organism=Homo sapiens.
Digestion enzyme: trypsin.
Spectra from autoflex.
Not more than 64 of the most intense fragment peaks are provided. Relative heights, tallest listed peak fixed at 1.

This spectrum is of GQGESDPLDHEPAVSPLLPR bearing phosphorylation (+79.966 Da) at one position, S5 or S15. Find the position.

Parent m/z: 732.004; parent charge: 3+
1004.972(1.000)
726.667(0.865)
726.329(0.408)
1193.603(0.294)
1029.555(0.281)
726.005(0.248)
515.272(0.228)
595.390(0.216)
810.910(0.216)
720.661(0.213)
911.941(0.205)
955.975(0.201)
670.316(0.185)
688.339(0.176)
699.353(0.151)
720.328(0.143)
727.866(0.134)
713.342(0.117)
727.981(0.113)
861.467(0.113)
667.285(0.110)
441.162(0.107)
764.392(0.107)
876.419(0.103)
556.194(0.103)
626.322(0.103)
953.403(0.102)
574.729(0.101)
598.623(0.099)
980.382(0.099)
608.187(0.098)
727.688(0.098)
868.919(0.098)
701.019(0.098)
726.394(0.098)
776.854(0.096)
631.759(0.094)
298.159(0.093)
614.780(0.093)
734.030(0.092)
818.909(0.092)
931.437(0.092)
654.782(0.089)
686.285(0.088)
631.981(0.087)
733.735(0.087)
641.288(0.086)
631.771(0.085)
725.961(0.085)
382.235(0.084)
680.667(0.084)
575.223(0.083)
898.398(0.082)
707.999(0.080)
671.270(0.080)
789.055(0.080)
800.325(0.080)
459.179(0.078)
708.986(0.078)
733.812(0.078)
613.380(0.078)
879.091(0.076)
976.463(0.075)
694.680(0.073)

What is seen for y(9)^2 at 515.272, y(14)^2 at 810.910 and y(9) at 1029.555 fits S15 and does not fit S5. The site is S15, that is, GQGESDPLDHEPAVS(ph)PLLPR.

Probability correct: 99%
Fragment assignments: {"y(18)^2": 1004.972, "precursor-NH3^3+i": 726.667, "precursor-NH3^3": 726.329, "y(9)": 1029.555, "precursor-H2O^3": 726.005, "y(9)^2": 515.272, "y(5)": 595.390, "y(14)^2": 810.910, "y(16)^2": 911.941, "y(18)-H3PO4^2": 955.975, "y(18)^3": 670.316, "precursor-H3PO4^3": 699.353, "y(7)": 861.467, "b(13)^2": 667.285, "b(6)-H2O": 556.194, "b(18)-NH3^2": 953.403, "b(11)-NH3^2": 574.729, "b(12)^2": 631.771, "b(7)": 671.270, "b(15)^2": 800.325, "b(5)": 459.179, "y(17)^2": 976.463}